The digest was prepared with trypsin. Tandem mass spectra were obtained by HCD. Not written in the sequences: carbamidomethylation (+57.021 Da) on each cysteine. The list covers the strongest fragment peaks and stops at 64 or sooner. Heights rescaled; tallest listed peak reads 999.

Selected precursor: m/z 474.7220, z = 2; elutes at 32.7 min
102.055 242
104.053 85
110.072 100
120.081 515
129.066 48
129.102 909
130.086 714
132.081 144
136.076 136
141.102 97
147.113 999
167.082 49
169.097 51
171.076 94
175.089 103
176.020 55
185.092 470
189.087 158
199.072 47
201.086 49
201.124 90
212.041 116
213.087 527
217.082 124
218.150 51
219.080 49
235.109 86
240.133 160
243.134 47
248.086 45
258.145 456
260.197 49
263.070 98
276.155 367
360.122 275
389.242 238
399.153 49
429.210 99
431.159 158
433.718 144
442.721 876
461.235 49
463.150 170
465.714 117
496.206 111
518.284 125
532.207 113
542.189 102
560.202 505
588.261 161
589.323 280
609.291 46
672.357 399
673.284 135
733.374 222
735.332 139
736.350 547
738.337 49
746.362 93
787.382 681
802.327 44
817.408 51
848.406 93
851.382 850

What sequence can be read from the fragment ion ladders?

The precursor has m/z 474.7220 and charge 2+, which gives a neutral mass of 947.429 Da.

y ladder, read from the C-terminal end, beginning with water plus a proton (19.018):
y1 147.113: +128.095 = K
y2 276.155: +129.042 = E
y3 389.242: +113.087 = L/I
y4 518.284: +129.042 = E
y5 589.323: +71.039 = A
y6 736.350: +147.027 = M(+15.99)
y7 851.382: +115.032 = D
From the final y ion to the full peptide (MH+): 97.05 = P

For the b series, read from the N-terminus and start from a proton (1.007):
b2 213.087: +212.080 = tentatively D + P, order unknown
b3 360.122: +147.035 = M(+15.99)
b4 431.159: +71.037 = A
b5 560.202: +129.043 = E
b6 673.284: +113.082 = L/I
b7 802.327: +129.043 = E
Going from the last b ion to the whole peptide (MH+ minus water): 128.10 = K

Sequence matched: PDM(ox)AEIEK (theoretical mass 947.427 Da). The masses do not tell L from I, so that choice is not read from the ladders.

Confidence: confident
Fragment assignments: [(102.055, "E immonium"), (104.053, "M immonium"), (129.102, "y1-H2O+"), (130.086, "y1-NH3+"), (147.113, "y1+"), (185.092, "a2+"), (201.086, "internal AE"), (213.087, "b2+"), (219.080, "internal M(ox)A"), (243.134, "internal EI"), (258.145, "y2-H2O+"), (263.070, "internal DM(ox)"), (276.155, "y2+"), (360.122, "b3+"), (389.242, "y3+"), (431.159, "b4+"), (442.721, "p-CH4SO++"), (463.150, "internal DM(ox)AE"), (465.714, "p-H2O++"), (496.206, "b5-CH4SO+"), (518.284, "y4+"), (532.207, "a5+"), (542.189, "b5-H2O+"), (560.202, "b5+"), (589.323, "y5+"), (609.291, "b6-CH4SO+"), (672.357, "y6-CH4SO+"), (673.284, "b6+"), (736.350, "y6+"), (787.382, "y7-CH4SO+"), (802.327, "b7+"), (851.382, "y7+")]